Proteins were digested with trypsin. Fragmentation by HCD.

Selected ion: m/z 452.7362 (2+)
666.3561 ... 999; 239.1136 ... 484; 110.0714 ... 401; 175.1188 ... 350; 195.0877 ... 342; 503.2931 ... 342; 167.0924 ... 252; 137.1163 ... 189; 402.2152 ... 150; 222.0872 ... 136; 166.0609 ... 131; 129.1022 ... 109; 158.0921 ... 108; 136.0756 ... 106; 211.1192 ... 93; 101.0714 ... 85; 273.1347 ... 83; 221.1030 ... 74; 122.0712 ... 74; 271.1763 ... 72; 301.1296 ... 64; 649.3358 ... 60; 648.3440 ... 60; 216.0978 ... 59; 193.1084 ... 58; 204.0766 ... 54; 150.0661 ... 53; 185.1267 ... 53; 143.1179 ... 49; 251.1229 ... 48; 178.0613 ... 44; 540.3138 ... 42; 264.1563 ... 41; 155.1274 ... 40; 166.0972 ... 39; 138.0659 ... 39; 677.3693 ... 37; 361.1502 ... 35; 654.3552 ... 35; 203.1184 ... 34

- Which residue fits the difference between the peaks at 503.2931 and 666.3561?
  A difference of 163.0630 is observed; it matches tyrosine (Y), residue mass 163.0633.

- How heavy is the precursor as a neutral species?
  Applying (m/z − 1.00728) × 2 yields 903.458 Da.

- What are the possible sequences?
  THYSQLR
P(correct): 0.98

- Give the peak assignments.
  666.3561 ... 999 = y5; 239.1136 ... 484 = b2; 110.0714 ... 401 = Imm-H; 175.1188 ... 350 = y1; 195.0877 ... 342 = none; 503.2931 ... 342 = y4; 167.0924 ... 252 = none; 137.1163 ... 189 = none; 402.2152 ... 150 = y6^2; 222.0872 ... 136 = none; 166.0609 ... 131 = none; 129.1022 ... 109 = none; 158.0921 ... 108 = y1-NH3; 136.0756 ... 106 = Imm-Y; 211.1192 ... 93 = a2; 101.0714 ... 85 = Imm-Q; 273.1347 ... 83 = int(HY-CO); 221.1030 ... 74 = b2-H2O; 122.0712 ... 74 = none; 271.1763 ... 72 = y2-NH3; 301.1296 ... 64 = int(HY); 649.3358 ... 60 = y5-NH3; 648.3440 ... 60 = y5-H2O; 216.0978 ... 59 = int(SQ); 193.1084 ... 58 = none; 204.0766 ... 54 = none; 150.0661 ... 53 = none; 185.1267 ... 53 = none; 143.1179 ... 49 = none; 251.1229 ... 48 = none; 178.0613 ... 44 = none; 540.3138 ... 42 = none; 264.1563 ... 41 = none; 155.1274 ... 40 = none; 166.0972 ... 39 = none; 138.0659 ... 39 = none; 677.3693 ... 37 = none; 361.1502 ... 35 = none; 654.3552 ... 35 = none; 203.1184 ... 34 = none

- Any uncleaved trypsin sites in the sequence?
  No missed cleavages.